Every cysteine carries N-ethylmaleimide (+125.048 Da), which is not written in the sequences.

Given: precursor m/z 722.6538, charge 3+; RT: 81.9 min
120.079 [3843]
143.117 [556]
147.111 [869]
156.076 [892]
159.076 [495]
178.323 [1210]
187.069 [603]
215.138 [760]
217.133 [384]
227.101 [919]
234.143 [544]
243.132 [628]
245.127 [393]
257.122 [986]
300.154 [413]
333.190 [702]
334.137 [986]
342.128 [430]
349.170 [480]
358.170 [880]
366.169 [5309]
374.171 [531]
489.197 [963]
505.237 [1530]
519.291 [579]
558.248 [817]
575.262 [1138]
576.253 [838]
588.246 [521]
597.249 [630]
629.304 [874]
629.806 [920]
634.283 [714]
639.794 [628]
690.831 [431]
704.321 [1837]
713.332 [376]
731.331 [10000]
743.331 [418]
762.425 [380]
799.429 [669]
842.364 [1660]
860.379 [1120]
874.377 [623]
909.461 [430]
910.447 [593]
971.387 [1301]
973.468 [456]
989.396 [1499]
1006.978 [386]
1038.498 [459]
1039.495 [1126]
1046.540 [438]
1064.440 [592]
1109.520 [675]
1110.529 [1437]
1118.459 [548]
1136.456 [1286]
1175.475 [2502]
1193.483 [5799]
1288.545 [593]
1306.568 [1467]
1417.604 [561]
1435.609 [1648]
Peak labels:
y1 156.076
y2 257.122
y3 358.170
y4 505.237
y5 634.283
y6 731.331
y6²⁺ 366.169
y7 860.379
b2 243.132
b6 743.331
b7 874.377
b8 989.396
b9 1136.456
b10 1193.483
b10²⁺ 597.249
b11 1306.568
b12 1435.609
y7-H2O 842.364
b8-H2O 971.387
b9-H2O 1118.459
b10-H2O 1175.475
b10-H2O²⁺ 588.246
b12-H2O 1417.604
a2 215.138
int EP 227.101
int GLE 300.154
int PEF 374.171
imm. F 120.079
What it could be: {"EIESHFMDFGLEPEFTTH": "high, 99%"}
Modified residues: none; Elemental formula: C98H136N22O32S; Calculated monoisotopic mass: 2164.9412 Da; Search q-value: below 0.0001; Measured neutral mass: 2164.940 Da; Residues whose order the peaks leave open: E1-I2, E3-F6

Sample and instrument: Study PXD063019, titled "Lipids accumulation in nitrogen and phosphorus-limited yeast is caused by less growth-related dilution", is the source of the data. The study covers Yarrowia lipolytica and Rhodotorula toruloides. The peptides come from proteins digested with trypsin. Dissociation method: HCD.